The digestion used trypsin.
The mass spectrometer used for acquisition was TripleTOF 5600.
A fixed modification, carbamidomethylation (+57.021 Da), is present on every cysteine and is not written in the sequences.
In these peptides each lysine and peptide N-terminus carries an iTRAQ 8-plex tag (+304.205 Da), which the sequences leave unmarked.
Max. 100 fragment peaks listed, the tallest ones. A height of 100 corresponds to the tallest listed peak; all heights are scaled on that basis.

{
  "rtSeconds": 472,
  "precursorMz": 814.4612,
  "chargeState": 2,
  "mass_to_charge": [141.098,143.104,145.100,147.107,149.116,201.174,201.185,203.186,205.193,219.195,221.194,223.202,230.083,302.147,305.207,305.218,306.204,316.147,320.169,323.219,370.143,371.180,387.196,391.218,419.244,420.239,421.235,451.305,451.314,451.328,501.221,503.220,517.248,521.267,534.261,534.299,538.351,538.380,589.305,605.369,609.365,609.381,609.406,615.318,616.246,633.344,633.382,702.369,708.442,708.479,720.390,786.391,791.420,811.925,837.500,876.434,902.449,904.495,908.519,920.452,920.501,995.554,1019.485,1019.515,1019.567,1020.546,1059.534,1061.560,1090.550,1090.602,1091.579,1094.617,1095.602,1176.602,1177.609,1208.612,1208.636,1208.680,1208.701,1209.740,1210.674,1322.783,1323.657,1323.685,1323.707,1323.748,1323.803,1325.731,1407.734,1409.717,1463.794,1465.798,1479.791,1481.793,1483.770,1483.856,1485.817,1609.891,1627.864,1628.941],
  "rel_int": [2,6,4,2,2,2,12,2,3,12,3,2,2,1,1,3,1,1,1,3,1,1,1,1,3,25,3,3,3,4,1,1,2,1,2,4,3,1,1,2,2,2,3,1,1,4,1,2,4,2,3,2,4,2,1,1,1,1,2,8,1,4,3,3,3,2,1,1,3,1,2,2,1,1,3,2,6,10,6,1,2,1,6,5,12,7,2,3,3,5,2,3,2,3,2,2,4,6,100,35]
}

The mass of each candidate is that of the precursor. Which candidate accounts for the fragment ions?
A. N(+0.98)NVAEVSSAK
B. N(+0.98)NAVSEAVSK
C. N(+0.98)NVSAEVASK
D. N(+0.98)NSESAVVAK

N(+0.98)NVSAEVASK, option C. Count the b and y ions that match: 9 for A, 11 for B, 17 for C and 5 for D.

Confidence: confident
Fragment assignments: 419.24 = y5++, 420.24 = b1, 451.31 = y1, 517.25 = b2-NH3, 538.35 = y2, 609.38 = y3, 633.34 = b3, 702.37 = b4-H2O, 708.44 = y4, 720.39 = b4, 791.42 = b5, 837.50 = y5, 902.45 = b6-H2O, 908.52 = y6, 920.45 = b6, 995.55 = y7, 1019.52 = b7, 1090.55 = b8, 1094.62 = y8, 1177.61 = b9, 1208.68 = y9